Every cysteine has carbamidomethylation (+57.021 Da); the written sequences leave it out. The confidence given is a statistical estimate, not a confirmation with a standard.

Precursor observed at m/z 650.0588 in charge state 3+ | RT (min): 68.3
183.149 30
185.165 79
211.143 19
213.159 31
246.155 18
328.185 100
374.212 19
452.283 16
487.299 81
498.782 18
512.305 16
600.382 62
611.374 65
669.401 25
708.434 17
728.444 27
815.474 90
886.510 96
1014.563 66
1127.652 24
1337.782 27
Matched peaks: 246.155 y2+; 374.212 y3+; 487.299 y4+; 600.382 y5+; 728.444 y6+; 815.474 y7+; 886.510 y8+; 1014.563 y9+; 1127.652 y10+; 1337.782 y12+; 669.401 y12++; 213.159 b2+; 328.185 b3+; 611.374 b6+; 708.434 b7+; 498.782 y9-H2O++; 185.165 a2+; 183.149 int PI-CO; 211.143 int PI; 452.283 int PIIQ
Hits: {"VLDVLAPIIQASQLLQAR": "99%"}
Error: +1.5 ppm
Bonds covered: 13 of 17
Protein: Unconventional myosin-Va (NEZAVI_LOCUS10630, A0A9P0HGM2)
Order taken from the database: V1-L2, V4-A6, A17-R18

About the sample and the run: Organism(s): Nezara viridula. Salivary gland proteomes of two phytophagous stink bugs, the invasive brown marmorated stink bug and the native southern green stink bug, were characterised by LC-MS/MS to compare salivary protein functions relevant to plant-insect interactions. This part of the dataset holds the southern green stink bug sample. The sample: material: salivary glands; sex and stage: mature female; extract: soluble protein extract, trypsin digest. Protease for the digest: trypsin. These spectra were measured on Q Exactive Plus.